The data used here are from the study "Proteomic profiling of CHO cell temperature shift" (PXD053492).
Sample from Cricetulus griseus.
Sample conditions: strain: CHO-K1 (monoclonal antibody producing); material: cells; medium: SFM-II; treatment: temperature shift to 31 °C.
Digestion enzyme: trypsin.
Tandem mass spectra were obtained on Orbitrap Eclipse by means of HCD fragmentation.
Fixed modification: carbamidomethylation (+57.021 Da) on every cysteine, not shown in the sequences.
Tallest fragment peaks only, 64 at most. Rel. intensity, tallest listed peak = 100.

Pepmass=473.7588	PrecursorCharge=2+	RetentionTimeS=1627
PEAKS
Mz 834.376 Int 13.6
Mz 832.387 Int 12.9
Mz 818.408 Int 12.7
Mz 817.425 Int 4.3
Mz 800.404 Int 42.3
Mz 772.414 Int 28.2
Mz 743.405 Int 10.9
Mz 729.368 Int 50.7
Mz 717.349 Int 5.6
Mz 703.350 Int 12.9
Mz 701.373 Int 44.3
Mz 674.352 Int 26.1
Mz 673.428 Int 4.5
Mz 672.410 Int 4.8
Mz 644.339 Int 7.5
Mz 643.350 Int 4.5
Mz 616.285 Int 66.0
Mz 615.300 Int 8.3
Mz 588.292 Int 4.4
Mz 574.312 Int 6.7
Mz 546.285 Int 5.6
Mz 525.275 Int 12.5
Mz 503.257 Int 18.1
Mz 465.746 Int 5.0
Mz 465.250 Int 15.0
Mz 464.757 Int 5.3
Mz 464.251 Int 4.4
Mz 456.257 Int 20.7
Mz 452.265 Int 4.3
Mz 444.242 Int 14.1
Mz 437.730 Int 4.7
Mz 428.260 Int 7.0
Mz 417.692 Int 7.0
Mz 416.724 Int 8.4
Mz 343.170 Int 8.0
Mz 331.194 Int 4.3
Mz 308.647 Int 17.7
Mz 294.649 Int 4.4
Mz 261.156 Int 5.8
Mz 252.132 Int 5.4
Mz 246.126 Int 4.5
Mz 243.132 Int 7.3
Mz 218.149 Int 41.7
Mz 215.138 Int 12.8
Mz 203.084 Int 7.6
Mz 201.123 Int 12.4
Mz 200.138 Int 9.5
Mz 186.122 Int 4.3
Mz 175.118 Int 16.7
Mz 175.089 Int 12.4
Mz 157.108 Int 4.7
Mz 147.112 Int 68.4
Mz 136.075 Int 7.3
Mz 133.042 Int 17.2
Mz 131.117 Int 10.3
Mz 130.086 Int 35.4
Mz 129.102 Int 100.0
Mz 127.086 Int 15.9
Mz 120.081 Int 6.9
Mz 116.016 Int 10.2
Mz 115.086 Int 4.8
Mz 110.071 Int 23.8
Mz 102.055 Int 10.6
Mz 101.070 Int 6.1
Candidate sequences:
- RGELCIAK	highly likely, 95%
Mass error: -3.7 ppm
Bond coverage: 5 of 7
Residues the ladder does not order: R1-E3
Ion assignments:
  129.102 y1-H2O
  147.112 y1
  616.285 b5
  729.368 b6
  701.373 a6
  800.404 b7
  218.149 y2
  130.086 y1-NH3
  772.414 a7
  456.257 b4
  308.647 b5^2+
  133.042 immonium C(cam)
  465.250 p-NH3^2+
  215.138 EL-CO internal
  201.123 y2-NH3
  102.055 immonium E
  200.138 y2-H2O
  343.170 b3
  243.132 EL internal
  428.260 a4
  464.757 p-H2O^2+
  588.292 a5